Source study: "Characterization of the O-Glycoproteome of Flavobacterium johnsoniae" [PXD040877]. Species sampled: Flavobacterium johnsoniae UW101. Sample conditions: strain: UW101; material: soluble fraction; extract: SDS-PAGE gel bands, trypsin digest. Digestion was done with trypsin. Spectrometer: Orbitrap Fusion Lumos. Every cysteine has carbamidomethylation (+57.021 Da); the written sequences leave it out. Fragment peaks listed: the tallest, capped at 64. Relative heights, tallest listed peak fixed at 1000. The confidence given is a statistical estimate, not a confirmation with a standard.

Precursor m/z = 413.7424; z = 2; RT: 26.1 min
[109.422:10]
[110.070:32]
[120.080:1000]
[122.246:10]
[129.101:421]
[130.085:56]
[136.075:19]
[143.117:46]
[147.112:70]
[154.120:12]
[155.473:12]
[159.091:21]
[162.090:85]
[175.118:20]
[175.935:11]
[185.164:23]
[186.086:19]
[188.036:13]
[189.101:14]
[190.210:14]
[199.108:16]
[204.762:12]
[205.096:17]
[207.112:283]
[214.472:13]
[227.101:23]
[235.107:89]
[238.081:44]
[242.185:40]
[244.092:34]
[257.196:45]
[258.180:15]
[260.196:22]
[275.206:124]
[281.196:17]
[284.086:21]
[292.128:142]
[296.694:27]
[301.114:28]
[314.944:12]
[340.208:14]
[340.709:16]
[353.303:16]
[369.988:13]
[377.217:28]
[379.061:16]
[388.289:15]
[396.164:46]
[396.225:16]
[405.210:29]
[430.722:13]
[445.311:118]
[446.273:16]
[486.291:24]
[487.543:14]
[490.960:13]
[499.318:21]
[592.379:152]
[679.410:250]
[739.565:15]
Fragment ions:
147.112	y1 +K
275.206	y2 +K
388.289	y3 +L
445.311	y4 +G
592.379	y5 +F
296.694	y5++
679.410	y6 +S
340.208	y6++
235.107	b2 +FS
129.101	y1-H2O
130.085	y1-NH3
257.196	y2-H2O
258.180	y2-NH3
207.112	a2
205.096	internal FG
242.185	internal LK
292.128	internal SFG
405.210	internal SFGL
446.273	internal FGLK
120.080	immonium F
Possible sequences:
#1 FSFGLKK (0.99)
Modifications: none
Precursor mass error: -5.6 ppm
Explained intensity: 77%
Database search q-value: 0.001
Protein match: Radical SAM domain protein (Fjoh_4972, A5F9Z2)
Measured neutral mass: 825.470 Da
Order not fixed by the main ion series: none